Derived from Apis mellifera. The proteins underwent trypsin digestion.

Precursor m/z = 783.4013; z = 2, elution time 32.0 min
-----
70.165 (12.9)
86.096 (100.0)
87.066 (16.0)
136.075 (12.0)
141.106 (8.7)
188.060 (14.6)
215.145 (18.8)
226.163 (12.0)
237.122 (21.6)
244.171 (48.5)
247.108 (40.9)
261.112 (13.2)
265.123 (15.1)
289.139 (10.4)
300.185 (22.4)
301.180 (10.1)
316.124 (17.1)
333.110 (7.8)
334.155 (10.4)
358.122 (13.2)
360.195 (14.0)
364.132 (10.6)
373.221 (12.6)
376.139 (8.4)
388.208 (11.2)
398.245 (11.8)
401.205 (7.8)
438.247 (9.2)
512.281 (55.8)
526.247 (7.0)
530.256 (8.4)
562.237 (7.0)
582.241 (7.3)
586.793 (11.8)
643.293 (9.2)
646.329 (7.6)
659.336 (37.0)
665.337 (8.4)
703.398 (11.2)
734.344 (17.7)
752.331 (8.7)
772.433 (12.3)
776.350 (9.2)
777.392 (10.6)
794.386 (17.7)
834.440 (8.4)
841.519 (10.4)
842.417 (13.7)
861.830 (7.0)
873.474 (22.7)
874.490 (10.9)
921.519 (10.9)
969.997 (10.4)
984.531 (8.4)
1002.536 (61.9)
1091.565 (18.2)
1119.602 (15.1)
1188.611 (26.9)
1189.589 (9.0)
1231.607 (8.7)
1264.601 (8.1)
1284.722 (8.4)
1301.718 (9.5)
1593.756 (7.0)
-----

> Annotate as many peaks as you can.
y2 244.171, y5 512.281, y6 659.336, y7 772.433, y8 873.474, y9 1002.536, y10 1188.611, y11 1301.718, b2 265.123, b6 794.386, y4-NH3 438.247, y9-H2O 984.531, y11-NH3 1284.722, b2-H2O 247.108, b3-H2O 360.195, b6-H2O 776.350, a2 237.122, internal-TL 215.145, Imm-L/I 86.096, Imm-Y 136.075, y8 iso1 874.490

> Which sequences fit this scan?
1. YTLWETIFGPNPK | firm, 99%